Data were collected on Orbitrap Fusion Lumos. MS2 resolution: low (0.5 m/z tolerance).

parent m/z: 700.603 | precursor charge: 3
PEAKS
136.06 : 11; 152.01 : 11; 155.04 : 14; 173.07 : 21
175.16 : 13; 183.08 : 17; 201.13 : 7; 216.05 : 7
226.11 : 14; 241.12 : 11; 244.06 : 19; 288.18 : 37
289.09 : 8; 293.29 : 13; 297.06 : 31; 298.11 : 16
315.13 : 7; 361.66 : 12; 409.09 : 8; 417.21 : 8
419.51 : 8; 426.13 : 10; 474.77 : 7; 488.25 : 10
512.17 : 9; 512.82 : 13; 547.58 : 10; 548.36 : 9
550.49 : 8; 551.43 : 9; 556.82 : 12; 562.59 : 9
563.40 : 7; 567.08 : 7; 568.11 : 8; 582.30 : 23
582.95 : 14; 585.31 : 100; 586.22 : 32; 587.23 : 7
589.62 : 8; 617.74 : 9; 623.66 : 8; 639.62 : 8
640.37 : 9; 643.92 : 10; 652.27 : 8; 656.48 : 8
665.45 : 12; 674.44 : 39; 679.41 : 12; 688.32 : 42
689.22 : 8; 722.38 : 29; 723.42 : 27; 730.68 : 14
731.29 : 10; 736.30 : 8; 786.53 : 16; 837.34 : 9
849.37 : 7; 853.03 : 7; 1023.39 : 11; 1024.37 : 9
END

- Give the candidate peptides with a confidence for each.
  EANELS[Phospho]DS[Phospho]AGEDHPAELR (confidence 99%)

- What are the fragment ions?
  173.07	a2
175.16	y1
183.08	b2-H2O
201.13	b2
288.18	y2
293.29	y5++
297.06	b3-H2O
315.13	b3
361.66	y6++
417.21	y3
426.13	b4-H2O
488.25	y4
512.17	y9++
568.11	b10++
582.30	y11-H3PO4++
585.31	y5
586.22	y5 M+1
639.62	y12-H3PO4++
722.38	y6
837.34	y7
1023.39	y9
1024.37	y9 M+1

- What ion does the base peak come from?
  The signal at m/z 585.31 is annotated y5: the last 5 residues (PAELR), charge 1+.